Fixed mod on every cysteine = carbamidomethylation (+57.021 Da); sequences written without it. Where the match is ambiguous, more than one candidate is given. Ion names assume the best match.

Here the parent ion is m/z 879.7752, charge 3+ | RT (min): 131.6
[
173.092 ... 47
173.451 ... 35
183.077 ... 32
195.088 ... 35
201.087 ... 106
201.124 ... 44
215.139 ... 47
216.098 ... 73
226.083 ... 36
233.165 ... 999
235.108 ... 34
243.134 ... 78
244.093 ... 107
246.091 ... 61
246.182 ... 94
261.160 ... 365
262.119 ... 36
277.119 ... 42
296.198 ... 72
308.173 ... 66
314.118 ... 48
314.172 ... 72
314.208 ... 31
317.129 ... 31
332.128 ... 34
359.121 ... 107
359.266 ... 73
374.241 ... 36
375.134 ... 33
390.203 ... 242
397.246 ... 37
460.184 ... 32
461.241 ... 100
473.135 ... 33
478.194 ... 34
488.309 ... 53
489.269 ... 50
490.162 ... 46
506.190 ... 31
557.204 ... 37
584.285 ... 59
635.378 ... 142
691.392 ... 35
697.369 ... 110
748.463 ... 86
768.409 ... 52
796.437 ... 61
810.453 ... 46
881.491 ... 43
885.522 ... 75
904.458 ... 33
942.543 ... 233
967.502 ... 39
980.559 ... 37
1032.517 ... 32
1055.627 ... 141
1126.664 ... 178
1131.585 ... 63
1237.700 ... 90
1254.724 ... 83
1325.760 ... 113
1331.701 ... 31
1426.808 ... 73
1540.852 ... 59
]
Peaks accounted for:
* 233.165 = a2
* 261.160 = b2
* 390.203 = b3
* 942.543 = y8
* 1126.664 = y10
* 635.378 = y5
* 1055.627 = y9
* 1325.760 = y12
* 359.121 = int NED
* 244.093 = int NE
* 201.087 = int EA
* 461.241 = b4
* 246.182 = y2
* 1237.700 = y11-NH3
* 748.463 = y6
* 1254.724 = y11
* 243.134 = int IE
* 885.522 = y7
* 1426.808 = y13
* 359.266 = y3
* 216.098 = int NT
* 314.172 = int IEA
* 308.173 = int LGH
* 246.091 = int MN
* 1540.852 = y14
* 488.309 = y4
* 314.118 = int EAM-H2O
* 215.139 = int IE-CO
* 173.092 = int TA
* 490.162 = int MNED
* 277.119 = int FE
* 262.119 = int FN
* 226.083 = int NE-H2O
* 195.088 = int GH
* 478.194 = int DFNT
* 332.128 = int EAM
* 375.134 = int MNE
* 183.077 = int EA-H2O
* 317.129 = int AMN
* 506.190 = int NEDF
ID: FIEAMNEDFNTAQALGHIFELVK [99%]
Chemical formula: C120H181N29O36S
From protein: Cysteine--tRNA ligase (cysS, Q8RIK9)
Species: Fusobacterium nucleatum
Stretches of unproven order: F1-I2, M5-F9, V22-K23
Likely also present: ISILTVVQNMAVDGVAK [z=2] - b2 201.124, b3 314.208, y4 374.241, y5 489.269, y9 904.458, y10 1032.517, y11 1131.585, y13 1331.701

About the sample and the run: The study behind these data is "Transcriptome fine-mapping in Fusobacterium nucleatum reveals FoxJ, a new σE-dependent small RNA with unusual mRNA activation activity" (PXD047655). Sample organism: Fusobacterium nucleatum subsp. nucleatum ATCC 23726. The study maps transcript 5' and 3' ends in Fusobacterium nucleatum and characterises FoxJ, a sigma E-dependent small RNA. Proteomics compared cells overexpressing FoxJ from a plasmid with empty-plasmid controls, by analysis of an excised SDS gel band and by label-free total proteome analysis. Conditions of this sample: strain: ATCC 23726; material: cells; genome: NZ_CP028109.1. Protein digestion was performed with trypsin. These are HCD spectra acquired on Orbitrap Fusion.